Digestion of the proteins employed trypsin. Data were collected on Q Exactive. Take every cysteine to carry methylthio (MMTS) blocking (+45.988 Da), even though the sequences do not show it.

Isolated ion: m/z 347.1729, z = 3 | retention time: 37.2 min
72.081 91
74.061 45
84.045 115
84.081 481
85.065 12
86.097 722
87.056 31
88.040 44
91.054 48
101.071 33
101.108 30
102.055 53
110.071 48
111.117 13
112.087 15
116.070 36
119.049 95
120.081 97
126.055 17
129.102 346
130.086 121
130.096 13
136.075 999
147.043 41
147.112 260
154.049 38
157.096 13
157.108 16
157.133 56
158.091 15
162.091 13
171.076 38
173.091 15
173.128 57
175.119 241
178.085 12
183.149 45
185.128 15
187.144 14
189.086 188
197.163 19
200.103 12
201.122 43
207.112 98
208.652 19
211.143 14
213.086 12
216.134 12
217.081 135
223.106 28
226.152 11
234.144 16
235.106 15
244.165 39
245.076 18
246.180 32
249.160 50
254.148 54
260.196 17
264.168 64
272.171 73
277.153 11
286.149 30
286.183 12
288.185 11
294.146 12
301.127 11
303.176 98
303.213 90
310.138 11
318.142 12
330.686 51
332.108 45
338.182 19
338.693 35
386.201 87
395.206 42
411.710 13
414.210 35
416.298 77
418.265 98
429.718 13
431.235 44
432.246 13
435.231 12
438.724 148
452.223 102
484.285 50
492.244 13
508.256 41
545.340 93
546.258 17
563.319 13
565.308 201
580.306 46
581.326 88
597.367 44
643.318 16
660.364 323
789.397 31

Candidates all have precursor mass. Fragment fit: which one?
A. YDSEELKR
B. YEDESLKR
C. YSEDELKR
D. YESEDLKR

C, peptide YSEDELKR.

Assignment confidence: firm, 99%
Ion assignments: y1 (175.119), y2 (303.213), y3 (416.298), y3++ (208.652), y4 (545.340), y5 (660.364), y5++ (330.686), y6++ (395.206), y7++ (438.724), y1-H2O (157.108), y1-NH3 (158.091), y2-NH3 (286.183), y4-H2O++ (264.168), y6-H2O++ (386.201), y7-H2O++ (429.718), a2 (223.106), int SE-CO (189.086), int SE (217.081), int ED (245.076), int SED (332.108), imm. E-H2O (84.045), imm. K-NH3 (84.081), imm. L/I (86.097), imm. D (88.040), imm. K (101.108), imm. E (102.055), imm. R-NH3 (112.087), imm. Y (136.075)